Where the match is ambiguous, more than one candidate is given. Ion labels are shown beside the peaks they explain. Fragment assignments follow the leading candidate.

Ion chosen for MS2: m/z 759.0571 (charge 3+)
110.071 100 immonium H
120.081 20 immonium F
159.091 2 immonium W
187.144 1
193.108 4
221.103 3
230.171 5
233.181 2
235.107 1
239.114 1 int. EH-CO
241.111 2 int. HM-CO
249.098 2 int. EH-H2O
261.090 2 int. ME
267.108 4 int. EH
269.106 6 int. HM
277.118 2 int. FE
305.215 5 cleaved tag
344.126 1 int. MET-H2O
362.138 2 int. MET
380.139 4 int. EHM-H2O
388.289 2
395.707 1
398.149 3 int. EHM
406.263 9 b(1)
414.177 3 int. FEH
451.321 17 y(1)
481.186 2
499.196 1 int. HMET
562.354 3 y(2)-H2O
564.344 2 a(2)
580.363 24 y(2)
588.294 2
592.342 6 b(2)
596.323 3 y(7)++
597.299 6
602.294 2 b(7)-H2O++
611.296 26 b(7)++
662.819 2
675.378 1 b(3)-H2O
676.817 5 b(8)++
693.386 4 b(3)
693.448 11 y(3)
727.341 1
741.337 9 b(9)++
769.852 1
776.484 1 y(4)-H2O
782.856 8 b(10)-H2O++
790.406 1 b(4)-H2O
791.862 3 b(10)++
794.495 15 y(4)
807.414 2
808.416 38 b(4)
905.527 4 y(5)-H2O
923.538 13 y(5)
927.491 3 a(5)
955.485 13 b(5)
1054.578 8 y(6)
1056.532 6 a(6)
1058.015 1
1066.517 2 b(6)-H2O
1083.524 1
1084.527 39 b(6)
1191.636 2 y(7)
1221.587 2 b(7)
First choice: [TMTpro]-TWTDFEHMETIEK[TMTpro] [confident, 99%]
PTMs: a TMTpro tag on the N-terminus and a TMTpro tag on K13
Formula: C90[13C]14H157N19[15N]4O31S
Calculated mass: 2274.1488 Da
Bonds covered: 12 of 12
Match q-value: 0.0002
Protein match: Zinc finger CCCH-type antiviral protein 1 (ZC3HAV1, Q7Z2W4)
Position in protein: 545-557
Species: Homo sapiens
Neutral mass: 2274.149 Da

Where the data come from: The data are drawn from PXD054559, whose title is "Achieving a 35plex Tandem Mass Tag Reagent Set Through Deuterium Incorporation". The analysed material came from Homo sapiens. Conditions of this sample: material: cells. The peptides come from proteins digested with trypsin. Fragmentation used: HCD.